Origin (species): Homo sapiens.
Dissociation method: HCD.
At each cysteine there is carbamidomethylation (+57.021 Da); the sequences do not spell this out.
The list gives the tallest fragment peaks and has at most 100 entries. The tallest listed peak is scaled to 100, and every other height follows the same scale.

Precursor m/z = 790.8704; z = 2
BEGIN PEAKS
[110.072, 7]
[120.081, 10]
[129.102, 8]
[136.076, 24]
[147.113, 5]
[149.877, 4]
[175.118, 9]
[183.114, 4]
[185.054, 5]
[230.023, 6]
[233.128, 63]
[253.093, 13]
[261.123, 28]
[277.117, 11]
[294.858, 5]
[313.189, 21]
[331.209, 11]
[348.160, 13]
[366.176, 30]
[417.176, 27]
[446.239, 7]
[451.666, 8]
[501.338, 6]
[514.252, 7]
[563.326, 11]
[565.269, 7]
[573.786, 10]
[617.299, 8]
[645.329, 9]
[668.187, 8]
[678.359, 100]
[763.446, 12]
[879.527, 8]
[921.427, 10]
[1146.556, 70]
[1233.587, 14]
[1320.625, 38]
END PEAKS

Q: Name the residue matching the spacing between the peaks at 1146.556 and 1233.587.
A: The step is 87.031; serine (S) has residue mass 87.032 and matches it.

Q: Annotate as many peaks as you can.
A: imm F = 120.081, imm Y = 136.076, y(1) = 175.118, a(2) = 233.128, b(2) = 261.123, int(EF) = 277.117, y(3) = 331.209, b(3) = 348.160, b(4)-H2O = 417.176, y(4) = 446.239, y(10)-NH3++ = 565.269, y(10)++ = 573.786, y(11)++ = 617.299, y(6) = 645.329, y(8) = 921.427, y(10) = 1146.556, y(11) = 1233.587, y(12) = 1320.625

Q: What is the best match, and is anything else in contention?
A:
1. PYSSPQEFAQDVGR	almost certain, 99%

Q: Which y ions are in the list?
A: y1, y3, y4, y6, y8, y10, y11 and y12.

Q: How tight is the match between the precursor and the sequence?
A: theoretical_mz=790.8706; error=-0.3 ppm.